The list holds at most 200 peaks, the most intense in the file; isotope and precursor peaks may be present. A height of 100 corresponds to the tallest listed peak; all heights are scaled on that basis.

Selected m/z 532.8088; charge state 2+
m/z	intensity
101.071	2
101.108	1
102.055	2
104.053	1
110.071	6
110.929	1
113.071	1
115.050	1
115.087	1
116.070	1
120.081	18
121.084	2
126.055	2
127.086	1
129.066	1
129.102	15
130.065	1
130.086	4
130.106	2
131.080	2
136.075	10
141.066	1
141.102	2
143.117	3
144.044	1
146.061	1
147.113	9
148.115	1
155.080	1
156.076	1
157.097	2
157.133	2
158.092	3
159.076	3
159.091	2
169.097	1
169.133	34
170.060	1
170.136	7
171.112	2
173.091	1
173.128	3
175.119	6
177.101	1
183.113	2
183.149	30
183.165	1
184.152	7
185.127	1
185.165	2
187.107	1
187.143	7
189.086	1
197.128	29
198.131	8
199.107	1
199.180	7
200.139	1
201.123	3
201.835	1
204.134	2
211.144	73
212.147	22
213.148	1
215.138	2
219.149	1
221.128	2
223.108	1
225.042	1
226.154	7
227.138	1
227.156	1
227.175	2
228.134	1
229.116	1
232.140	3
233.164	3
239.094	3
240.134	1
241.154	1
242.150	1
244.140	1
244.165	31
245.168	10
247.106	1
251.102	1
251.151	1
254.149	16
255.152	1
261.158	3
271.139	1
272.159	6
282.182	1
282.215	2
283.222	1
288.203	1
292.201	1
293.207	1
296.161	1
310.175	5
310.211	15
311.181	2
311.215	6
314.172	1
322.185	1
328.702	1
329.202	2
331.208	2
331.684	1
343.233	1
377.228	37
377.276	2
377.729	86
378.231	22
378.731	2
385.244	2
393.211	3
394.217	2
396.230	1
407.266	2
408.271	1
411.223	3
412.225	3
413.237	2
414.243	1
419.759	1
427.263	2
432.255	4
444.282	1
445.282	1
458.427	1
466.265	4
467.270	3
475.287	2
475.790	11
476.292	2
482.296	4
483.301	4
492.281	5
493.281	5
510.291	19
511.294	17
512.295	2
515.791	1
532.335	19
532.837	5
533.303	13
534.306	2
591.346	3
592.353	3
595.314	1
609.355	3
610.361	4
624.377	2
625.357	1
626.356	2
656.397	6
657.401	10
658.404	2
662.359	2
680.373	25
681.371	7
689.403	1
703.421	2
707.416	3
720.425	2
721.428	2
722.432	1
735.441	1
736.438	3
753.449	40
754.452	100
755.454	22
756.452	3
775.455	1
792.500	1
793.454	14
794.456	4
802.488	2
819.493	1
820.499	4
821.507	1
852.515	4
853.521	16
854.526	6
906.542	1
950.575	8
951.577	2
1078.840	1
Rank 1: GTIIFTTVGR, probability 99%
Modified residues: none
Monoisotopic mass: 1063.6026 Da
Intensity explained: 15%
Bonds covered: 7 of 9
Observed mass: 1063.603 Da
Residues whose order the peaks leave open: G1-T2, F5-T6
Matched peaks: imm(F) = 120.081, imm(F) 13C = 121.084, a2 = 131.080, b2-H2O = 141.066, y1-NH3 = 158.092, b2 = 159.076, y1 = 175.119, y2 = 232.140, a3 = 244.165, a3 13C = 245.168, b3-H2O = 254.149, b3-H2O 13C = 255.152, b3 = 272.159, y3 = 331.208, y6-H2O²⁺ = 331.684, b4 = 385.244, y4-H2O = 414.243, y4 = 432.255, y6-H2O = 662.359, y6 = 680.373, y6 13C = 681.371, y7 = 793.454, y7 13C = 794.456, y8 = 906.542

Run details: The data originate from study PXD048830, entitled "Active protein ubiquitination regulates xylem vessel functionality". The sample material stems from Arabidopsis thaliana. Sample conditions: material: seedling; treatment: dexamethasone (DEX); dose: 10 uM; time: 6 h; medium: Murashige and Skoog medium; extract: ubiquitin remnant (K-ε-GG) peptide immunoprecipitation. Digest: trypsin. Note that the data were acquired on Q Exactive Plus with HCD fragmentation.